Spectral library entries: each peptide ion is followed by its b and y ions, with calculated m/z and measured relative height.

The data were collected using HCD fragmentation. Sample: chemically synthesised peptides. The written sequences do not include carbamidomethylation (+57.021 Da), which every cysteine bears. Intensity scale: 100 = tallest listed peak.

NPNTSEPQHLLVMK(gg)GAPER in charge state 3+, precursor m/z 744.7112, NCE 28
BEGIN PEAKS
795.433; 100.0 y13++
903.470; 77.0 y15++
953.994; 74.0 y16++
1114.604; 57.0 y9
902.451; 50.0 y7
1001.520; 49.0 y8
529.273; 47.0 y5
1011.015; 38.0 y17++
212.103; 32.0 b2
401.214; 30.0 y3
771.411; 30.0 y6
451.729; 23.0 y7++
559.765; 20.0 b10++
682.877; 19.0 y11++
859.954; 19.0 y14++
175.119; 17.0 y1
1227.688; 14.0 y10
472.251; 11.0 y4
880.941; 11.0 b15++
427.194; 9.0 b4
501.263; 9.0 y8++
END PEAKS

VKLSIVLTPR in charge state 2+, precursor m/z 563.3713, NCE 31
BEGIN PEAKS
898.572; 100.0 y8
785.488; 69.0 y7
585.372; 31.0 y5
228.171; 27.0 b2
513.837; 27.0 y9++
698.456; 18.0 y6
341.255; 14.0 b3
486.303; 13.0 y4
373.219; 8.0 y3
272.172; 5.0 y2
541.371; 5.0 b5
428.287; 3.0 b4
175.119; 2.0 y1
640.439; 2.0 b6
753.523; 2.0 b7
393.248; 1.0 y7++
1026.667; 1.0 y9
END PEAKS

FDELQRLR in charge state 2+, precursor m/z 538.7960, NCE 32
BEGIN PEAKS
407.748; 100.0 y6++
175.119; 19.0 y1
343.227; 16.0 y5++
263.103; 14.0 b2
392.145; 10.0 b3
465.262; 6.0 y7++
789.389; 6.0 b6
288.203; 5.0 y2
902.473; 4.0 b7
505.229; 2.0 b4
572.363; 2.0 y4
286.685; 1.0 y4++
444.304; 1.0 y3
685.447; 1.0 y5
814.489; 1.0 y6
END PEAKS

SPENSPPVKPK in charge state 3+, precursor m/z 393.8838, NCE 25
BEGIN PEAKS
568.382; 100.0 y5
333.221; 49.3 y6++
515.210; 35.6 b5
665.434; 34.2 y6
546.806; 28.8 y10++
244.166; 23.3 y2
185.092; 21.9 b2
428.178; 21.9 b4
471.329; 17.8 y4
372.261; 15.1 y3
498.280; 15.1 y9++
433.758; 12.3 y8++
284.694; 9.6 y5++
314.135; 8.2 b3
376.737; 6.8 y7++
752.466; 5.5 y7
147.113; 4.1 y1
612.262; 4.1 b6
866.509; 2.7 y8
END PEAKS

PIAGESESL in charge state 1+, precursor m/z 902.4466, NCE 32
BEGIN PEAKS
468.245; 100.0 b5
771.352; 81.0 b8
211.144; 69.0 b2
684.320; 62.0 b7
339.203; 36.0 b4
282.181; 33.0 b3
555.277; 31.0 b6
219.134; 25.0 y2
621.273; 17.0 y6
692.310; 15.0 y7
END PEAKS

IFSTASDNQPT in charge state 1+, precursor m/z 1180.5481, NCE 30
BEGIN PEAKS
964.437; 100.0 b9
217.118; 83.0 y2
261.160; 54.0 b2
836.378; 45.0 b8
722.336; 44.0 b7
520.277; 37.0 b5
348.192; 27.0 b3
833.364; 23.0 y8
120.066; 15.0 y1
END PEAKS

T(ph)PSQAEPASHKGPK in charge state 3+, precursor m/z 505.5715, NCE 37
BEGIN PEAKS
821.463; 100.0 y8
411.235; 97.0 y8++
653.373; 59.0 y6
301.187; 38.0 y3
429.282; 37.0 y4
724.410; 31.0 y7
244.166; 16.0 y2
327.190; 16.0 y6++
1021.543; 16.0 y10
950.505; 13.0 y9
147.113; 10.0 y1
511.275; 10.0 y10++
667.347; 10.0 y13++
618.820; 8.0 y12++
279.074; 7.0 b2
283.674; 6.0 y5++
575.304; 5.0 y11++
END PEAKS

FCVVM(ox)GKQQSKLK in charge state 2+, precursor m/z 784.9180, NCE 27
BEGIN PEAKS
711.865; 100.0 b12++
407.175; 80.5 b3
308.106; 73.2 b2
1063.593; 53.7 y9
916.557; 48.8 y8
1162.661; 36.6 y10
260.197; 34.2 y2
631.368; 29.3 y11++
655.323; 24.4 b11++
581.834; 21.9 y10++
711.384; 21.9 y12++
1261.730; 19.5 y11
475.324; 17.1 y4
506.243; 17.1 b4
731.441; 17.1 y6
859.536; 14.6 y7
532.300; 12.2 y9++
603.382; 12.2 y5
1309.639; 12.2 b11
838.395; 9.8 b7
147.113; 4.9 y1
END PEAKS

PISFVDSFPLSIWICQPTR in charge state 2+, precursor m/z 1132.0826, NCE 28
BEGIN PEAKS
1370.725; 100.0 y11
960.472; 34.0 y7
298.176; 23.0 b3
659.340; 21.0 b6
445.245; 20.0 b4
211.144; 19.0 b2
661.309; 18.0 y5
373.219; 15.0 y3
544.313; 15.0 b5
774.393; 14.0 y6
1160.588; 14.0 y9
893.440; 10.0 b8
1517.793; 10.0 y12
1604.825; 9.0 y13
1073.556; 8.0 y8
746.372; 7.0 b7
1719.852; 7.0 y14
501.278; 6.0 y4
175.119; 3.0 y1
685.866; 3.0 y11++
1273.672; 3.0 y10
END PEAKS

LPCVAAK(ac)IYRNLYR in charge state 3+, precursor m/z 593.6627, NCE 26
BEGIN PEAKS
784.922; 100.0 y12++
655.372; 48.6 y10++
704.907; 45.9 y11++
833.448; 40.5 y13++
619.854; 10.8 y9++
211.144; 5.4 b2
371.175; 5.4 b3
END PEAKS